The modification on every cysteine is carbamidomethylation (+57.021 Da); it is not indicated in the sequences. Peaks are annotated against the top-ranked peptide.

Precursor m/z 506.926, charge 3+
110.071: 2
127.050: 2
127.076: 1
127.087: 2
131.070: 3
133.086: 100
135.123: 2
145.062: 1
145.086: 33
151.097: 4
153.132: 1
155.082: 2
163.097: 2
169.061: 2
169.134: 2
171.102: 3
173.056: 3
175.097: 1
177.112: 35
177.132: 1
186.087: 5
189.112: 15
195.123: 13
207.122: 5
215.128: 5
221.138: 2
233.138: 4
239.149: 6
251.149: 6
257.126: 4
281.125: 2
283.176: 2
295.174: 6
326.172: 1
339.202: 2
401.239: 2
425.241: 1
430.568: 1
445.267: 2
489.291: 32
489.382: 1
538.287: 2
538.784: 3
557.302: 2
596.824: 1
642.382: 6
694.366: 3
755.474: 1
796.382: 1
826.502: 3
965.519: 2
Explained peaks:
b2: 173.056
y5: 694.366
immonium H: 110.071
y1-H2O: 135.123
y9-H2O++: 538.287
y8: 965.519
y4: 557.302
y11+++: 430.568
a2: 145.062
y10++: 596.824
y1: 153.132
Assignment: GDGPVQGTIHFEQK(+6)
Confidence in the match: fair, 80%

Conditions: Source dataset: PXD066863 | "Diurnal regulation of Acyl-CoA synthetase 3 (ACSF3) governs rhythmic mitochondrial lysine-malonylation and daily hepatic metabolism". Sample organism: Mus musculus. Experimental condition: material: liver; genotype: Acsf3 knockdown (sh-Acsf3); time: 21 hour; extract: anti-malonyl-lysine antibody enrichment; spike-in: heavy SILAC liver reference mix. Peptides were produced with trypsin as the protease. The instrument in this experiment was Orbitrap Exploris 480; ions were fragmented by HCD.